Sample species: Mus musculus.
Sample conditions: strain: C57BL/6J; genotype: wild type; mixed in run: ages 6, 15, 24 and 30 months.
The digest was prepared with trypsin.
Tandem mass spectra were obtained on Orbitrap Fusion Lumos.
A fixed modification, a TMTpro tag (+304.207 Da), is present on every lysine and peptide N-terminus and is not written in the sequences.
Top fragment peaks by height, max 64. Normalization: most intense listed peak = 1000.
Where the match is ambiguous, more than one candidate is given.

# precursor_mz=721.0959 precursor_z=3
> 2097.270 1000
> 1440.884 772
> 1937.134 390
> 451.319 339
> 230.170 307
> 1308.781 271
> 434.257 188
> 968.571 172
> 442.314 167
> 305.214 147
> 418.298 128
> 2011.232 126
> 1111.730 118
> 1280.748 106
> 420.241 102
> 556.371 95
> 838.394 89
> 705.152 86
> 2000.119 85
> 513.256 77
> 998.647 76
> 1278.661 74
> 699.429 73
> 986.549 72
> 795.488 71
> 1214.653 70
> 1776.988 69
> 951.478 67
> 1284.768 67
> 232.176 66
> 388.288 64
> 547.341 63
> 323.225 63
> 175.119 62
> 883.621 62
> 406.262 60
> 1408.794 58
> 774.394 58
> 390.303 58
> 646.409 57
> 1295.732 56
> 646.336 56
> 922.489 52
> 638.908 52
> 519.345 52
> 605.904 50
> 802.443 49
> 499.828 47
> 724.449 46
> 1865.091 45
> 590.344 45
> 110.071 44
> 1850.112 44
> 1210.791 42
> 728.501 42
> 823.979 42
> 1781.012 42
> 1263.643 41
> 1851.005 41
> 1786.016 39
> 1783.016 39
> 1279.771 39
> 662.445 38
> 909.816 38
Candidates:
#1 EM[Oxidation]EQLVLDKK	0.99
Formula: C77[13C]21H168N16[15N]6O28S; Monoisotopic mass: 2160.2646 Da; Mass error: +0.6 ppm; Intensity explained: 27%; Cleavages seen: 7 of 9; Protein match: Synapse-associated protein 1 (Syap1, Q9D5V6); Protein positions: 307-316; Taxon: Mus musculus; Order not fixed by the main ion series: M2-Q4
Fragment annotation: intact tag = 305.214 | a1 = 406.262 | b1 = 434.257 | y2²⁺ = 442.314 | y1 = 451.319 | y3²⁺ = 499.828 | y4²⁺ = 556.371 | y5²⁺ = 605.904 | b3-CH4SO = 646.336 | y6²⁺ = 662.445 | b4-CH4SO = 774.394 | b4 = 838.394 | y2 = 883.621 | b5 = 951.478 | b6-CH4SO = 986.549 | y3 = 998.647 | y4 = 1111.730 | y5 = 1210.791 | b8-CH4SO = 1214.653 | b8 = 1278.661